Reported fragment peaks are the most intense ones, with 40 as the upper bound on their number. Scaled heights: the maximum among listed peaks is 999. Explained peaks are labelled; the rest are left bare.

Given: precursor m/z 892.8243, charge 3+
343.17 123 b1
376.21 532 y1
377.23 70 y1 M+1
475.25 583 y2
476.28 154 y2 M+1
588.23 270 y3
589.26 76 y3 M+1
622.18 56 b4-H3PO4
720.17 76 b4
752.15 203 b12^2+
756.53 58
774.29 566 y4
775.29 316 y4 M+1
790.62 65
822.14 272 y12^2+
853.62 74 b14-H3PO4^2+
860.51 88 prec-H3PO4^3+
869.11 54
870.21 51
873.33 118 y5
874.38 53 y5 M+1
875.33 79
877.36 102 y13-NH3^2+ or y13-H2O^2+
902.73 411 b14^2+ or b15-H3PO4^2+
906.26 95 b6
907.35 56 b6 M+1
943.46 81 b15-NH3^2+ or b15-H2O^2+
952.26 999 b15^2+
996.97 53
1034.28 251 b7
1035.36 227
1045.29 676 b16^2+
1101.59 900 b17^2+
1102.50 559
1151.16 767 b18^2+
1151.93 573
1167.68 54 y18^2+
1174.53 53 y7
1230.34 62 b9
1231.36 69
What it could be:
1) [TMT6plex]-LPS[Phospho]LSVQPVSNADWVWLVK[TMT6plex]	0.55
2) [TMT6plex]-LPSLS[Phospho]VQPVSNADWVWLVK[TMT6plex]	0.45
Source protein: Brefeldin A-inhibited guanine nucleotide-exchange protein 3 (Arfgef3, Q3UGY8)

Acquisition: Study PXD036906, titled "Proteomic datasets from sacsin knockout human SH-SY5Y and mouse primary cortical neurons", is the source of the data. The sample derives from Mus musculus. The protease used was trypsin. Fragmentation mode: CID. Fragment m/z values are accurate only to about 0.5.